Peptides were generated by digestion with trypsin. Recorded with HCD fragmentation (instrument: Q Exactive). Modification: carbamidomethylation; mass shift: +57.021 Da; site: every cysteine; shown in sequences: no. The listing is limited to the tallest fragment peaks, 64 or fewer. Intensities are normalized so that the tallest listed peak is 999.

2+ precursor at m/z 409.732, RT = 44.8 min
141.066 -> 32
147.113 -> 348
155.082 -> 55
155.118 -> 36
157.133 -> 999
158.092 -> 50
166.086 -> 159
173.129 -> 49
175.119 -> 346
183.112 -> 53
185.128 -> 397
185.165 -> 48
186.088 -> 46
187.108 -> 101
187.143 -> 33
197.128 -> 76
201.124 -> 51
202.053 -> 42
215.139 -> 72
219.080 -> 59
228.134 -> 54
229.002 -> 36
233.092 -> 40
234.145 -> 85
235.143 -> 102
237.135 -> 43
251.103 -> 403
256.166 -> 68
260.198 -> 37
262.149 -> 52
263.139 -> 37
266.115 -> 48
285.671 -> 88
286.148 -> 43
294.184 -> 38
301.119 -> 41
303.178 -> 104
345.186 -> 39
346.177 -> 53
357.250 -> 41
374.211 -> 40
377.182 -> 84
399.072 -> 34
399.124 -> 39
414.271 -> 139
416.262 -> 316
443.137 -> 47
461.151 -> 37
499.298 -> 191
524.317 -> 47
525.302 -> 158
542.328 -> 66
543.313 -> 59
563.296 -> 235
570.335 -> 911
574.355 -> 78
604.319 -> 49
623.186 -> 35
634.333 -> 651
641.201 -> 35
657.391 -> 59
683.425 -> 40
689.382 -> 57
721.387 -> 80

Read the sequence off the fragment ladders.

The precursor has m/z 409.732 and charge 2+, which gives a neutral mass of 817.449 Da.

y fragments, read from the C-terminus, starting with one water and one proton (19.018):
y1 175.119: +156.101 = R
y2 303.178: +128.059 = Q
y3 416.262: +113.084 = L/I
y4 563.296: +147.034 = M(+15.99)
y5 634.333: +71.037 = A
MH+ - last y ion: 184.12 = tentatively A + L/I, order unknown

b ladder as read from the N-terminus, with a proton (1.007) as the base:
b2 185.128: +184.121 = tentatively A + L/I, order unknown
b3 256.166: +71.038 = A

The steps fix [184.121]AM[Oxidation]LQR, where a mass stands for residues that they leave open. I and L are not distinguished.

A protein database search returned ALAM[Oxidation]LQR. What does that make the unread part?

AL accounts for the 184.121 gap (calc. 184.121).
The whole peptide comes to 817.448 Da, against 817.449 measured.

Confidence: firm, 99%
Annotated peaks: 157.133 -> a2; 158.092 -> y1-NH3; 175.119 -> y1; 185.128 -> b2; 219.080 -> internal AM[Oxidation]; 256.166 -> b3; 286.148 -> y2-NH3; 303.178 -> y2; 374.211 -> y6++; 416.262 -> y3; 499.298 -> y4-CH4SO; 563.296 -> y4; 570.335 -> y5-CH4SO; 634.333 -> y5